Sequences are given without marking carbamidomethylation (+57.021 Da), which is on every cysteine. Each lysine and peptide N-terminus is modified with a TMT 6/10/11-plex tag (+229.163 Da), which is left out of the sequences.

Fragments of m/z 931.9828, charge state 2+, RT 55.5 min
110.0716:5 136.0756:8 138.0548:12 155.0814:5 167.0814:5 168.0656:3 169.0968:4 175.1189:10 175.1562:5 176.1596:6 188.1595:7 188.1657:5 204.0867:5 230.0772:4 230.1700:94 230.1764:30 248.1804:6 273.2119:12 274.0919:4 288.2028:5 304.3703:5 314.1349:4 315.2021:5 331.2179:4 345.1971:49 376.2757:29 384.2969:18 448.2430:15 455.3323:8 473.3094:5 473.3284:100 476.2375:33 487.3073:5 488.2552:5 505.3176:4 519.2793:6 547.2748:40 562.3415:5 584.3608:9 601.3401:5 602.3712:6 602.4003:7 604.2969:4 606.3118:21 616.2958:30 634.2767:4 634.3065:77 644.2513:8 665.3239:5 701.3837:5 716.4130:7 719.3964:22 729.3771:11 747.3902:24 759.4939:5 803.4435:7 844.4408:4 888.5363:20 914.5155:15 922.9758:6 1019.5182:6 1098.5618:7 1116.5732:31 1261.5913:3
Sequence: DMASLPSESNEPK
Probability: 0.99
Mods: only the fixed ones | Formula: C73[13C]8H133N17[15N]2O28S | Monoisotopic mass: 1861.9497 Da | Precursor mass error: +0.7 ppm | Explained intensity: 70% | Bond coverage: 11 of 12 | Protein match: SEC23-interacting protein (SEC23IP, Q9Y6Y8) | Position in protein: 734-746 | Protein's organism: Homo sapiens | Precursor neutral mass: 1861.951 Da | Residues the ladder does not order: S7-E8
Assigned peaks: 473.3284: y2 | 230.1700: whole tag | 634.3065: b4 | 345.1971: b1 | 547.2748: b3 | 476.2375: b2 | 1116.5732: y8 | 616.2958: b4-H2O | 376.2757: y1 | 747.3902: b5 | 719.3964: a5 | 606.3118: a4 | 448.2430: a2 | 729.3771: b5-H2O | 584.3608: y3-H2O | 644.2513: internal PSESNE | 1098.5618: y8-H2O | 803.4435: y5 | 716.4130: y4 | 602.3712: y3 | 1019.5182: y7 | 922.9758: p-H2O++ | 519.2793: a3 | 844.4408: b6 | 314.1349: internal PSE | 1261.5913: b10

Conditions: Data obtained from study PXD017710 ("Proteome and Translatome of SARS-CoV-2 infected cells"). This one is from Homo sapiens. Methanol/chloroform precipitation, urea lysis, LysC/trypsin digestion, C18 SepPak desalting, TMT labelling, pooling, high-pH reversed-phase fractionation (8 fractions); Q Exactive HF. Sample conditions: run type: fraction series; material: cells; fraction: 2. The protein sample was treated with trypsin for digestion. Spectra were recorded on Q Exactive HF using HCD fragmentation.